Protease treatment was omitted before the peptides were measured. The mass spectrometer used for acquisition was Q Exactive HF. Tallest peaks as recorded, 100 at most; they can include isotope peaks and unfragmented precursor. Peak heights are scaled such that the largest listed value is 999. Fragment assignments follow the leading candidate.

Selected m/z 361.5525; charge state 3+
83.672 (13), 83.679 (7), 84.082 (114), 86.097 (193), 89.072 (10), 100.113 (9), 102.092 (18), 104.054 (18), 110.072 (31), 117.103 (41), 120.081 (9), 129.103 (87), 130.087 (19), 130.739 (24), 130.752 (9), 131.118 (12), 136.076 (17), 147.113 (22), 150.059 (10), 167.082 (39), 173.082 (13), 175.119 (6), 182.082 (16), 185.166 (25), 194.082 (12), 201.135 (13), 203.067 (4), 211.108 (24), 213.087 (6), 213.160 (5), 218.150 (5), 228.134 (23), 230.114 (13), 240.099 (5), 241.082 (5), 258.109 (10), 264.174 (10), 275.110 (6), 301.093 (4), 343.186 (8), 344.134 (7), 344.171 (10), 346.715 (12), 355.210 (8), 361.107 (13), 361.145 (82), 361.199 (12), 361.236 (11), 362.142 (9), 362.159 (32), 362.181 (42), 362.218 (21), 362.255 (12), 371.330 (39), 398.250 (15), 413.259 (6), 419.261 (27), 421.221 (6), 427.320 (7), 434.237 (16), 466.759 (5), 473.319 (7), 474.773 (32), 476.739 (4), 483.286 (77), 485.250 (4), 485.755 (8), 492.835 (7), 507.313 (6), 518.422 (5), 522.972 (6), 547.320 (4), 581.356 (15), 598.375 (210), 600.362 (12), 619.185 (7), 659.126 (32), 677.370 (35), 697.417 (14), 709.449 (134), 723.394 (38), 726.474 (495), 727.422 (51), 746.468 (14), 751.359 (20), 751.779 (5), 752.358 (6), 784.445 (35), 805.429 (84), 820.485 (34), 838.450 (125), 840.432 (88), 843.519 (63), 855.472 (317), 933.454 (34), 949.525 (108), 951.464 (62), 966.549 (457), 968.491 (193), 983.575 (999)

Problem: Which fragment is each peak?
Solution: 84.082: imm K-NH3; 129.103: y(1)-H2O; 130.087: y(1)-NH3; 147.113: y(1); 211.108: b(2)-NH3; 218.150: y(2); 228.134: b(2); 230.114: int QE-CO; 240.099: int QE-H2O; 258.109: int QE; 355.210: b(6)++; 419.261: y(7)-H2O++; 473.319: y(4); 483.286: y(8)-H2O++; 709.449: y(6)-NH3; 726.474: y(6); 966.549: y(8)-NH3; 983.575: y(8)

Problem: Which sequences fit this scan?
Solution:
1. VQEPRVRAK (confidence 95%)